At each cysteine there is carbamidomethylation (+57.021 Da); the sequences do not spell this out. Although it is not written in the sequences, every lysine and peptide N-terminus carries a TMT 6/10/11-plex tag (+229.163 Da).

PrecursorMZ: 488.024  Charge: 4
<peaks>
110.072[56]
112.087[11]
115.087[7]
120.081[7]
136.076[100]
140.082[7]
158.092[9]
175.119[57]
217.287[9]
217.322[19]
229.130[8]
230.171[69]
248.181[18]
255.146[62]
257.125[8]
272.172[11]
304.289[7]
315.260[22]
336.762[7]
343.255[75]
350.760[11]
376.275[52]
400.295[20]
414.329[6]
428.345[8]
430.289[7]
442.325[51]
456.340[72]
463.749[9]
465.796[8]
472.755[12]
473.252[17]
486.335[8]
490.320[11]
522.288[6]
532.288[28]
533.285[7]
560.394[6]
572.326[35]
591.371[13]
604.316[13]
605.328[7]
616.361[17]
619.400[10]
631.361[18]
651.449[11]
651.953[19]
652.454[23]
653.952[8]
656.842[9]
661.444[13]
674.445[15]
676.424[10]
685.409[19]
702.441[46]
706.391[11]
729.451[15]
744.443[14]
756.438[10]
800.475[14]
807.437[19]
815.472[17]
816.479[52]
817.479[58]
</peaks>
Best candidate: LLYGTEVHTDTNK, 99%
Mods: only the fixed ones
Monoisotopic mass: 1948.0671 Da
Explained intensity: 40%
Bonds covered: 11 of 12
Neutral mass: 1948.067 Da
Cleavage: one end was not made by the enzyme
Order not shown by the fragments: T5-E6
Explained peaks: immonium Y at 136.076, b1 at 343.255, b2 at 456.340, cleaved tag at 230.171, immonium H at 110.072, y1 at 376.275, a1 at 315.260, y5 at 807.437, y3 at 591.371, y6++ at 472.755, y4 at 706.391, y2 at 490.320, b3 at 619.400, b4 at 676.424, y6-H2O++ at 463.749, y10-H2O++ at 656.842, a2 at 428.345, y7++ at 522.288

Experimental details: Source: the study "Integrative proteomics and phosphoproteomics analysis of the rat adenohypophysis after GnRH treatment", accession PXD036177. The sample was prepared from Rattus norvegicus. Conditions of this sample: material: adenohypophysis; multiplexed conditions: negative control and GnRH (gonadorelin) treated. Digestion of the proteins employed trypsin. Fragmentation by HCD; spectra measured on Q Exactive HF.